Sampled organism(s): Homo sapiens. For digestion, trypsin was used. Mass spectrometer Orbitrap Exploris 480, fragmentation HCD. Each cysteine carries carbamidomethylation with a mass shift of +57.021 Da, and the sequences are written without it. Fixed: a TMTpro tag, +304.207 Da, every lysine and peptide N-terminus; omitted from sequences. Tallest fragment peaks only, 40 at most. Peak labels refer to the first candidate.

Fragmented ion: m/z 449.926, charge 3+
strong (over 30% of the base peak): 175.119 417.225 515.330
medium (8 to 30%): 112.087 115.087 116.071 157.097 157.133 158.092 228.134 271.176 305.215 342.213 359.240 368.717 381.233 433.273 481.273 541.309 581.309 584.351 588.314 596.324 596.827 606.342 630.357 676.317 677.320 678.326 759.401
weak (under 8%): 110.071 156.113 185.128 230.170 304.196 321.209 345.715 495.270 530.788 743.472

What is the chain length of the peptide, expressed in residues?
A total of 9 residues.

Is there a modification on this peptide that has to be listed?
Yes, list deamidation on N4.

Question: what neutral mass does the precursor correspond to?
Take the m/z, subtract 1.00728, multiply what remains by 3, and you get 1346.756 Da.

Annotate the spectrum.
y1	175.119
y3	359.240
y5	515.330
y6	630.357
y7	759.401
b1	433.273
b4 2+	417.225
b6 2+	495.270
b7 2+	530.788
y1-NH3	158.092
y2-NH3	271.176
y3-NH3	342.213
internal GV	157.097
internal AL-CO	157.133
internal AL	185.128
internal GVA	228.134
imm R-NH3	112.087
cleaved tag	305.215

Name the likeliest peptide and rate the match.
QREN(deam)GVALR
Match probability: 99%

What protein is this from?
4'-phosphopantetheine phosphatase (PANK4, Q9NVE7), residues 528 to 536.

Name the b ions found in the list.
b1, b4, b6 and b7.

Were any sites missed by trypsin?
No cut occurred after R2, so the count is 1.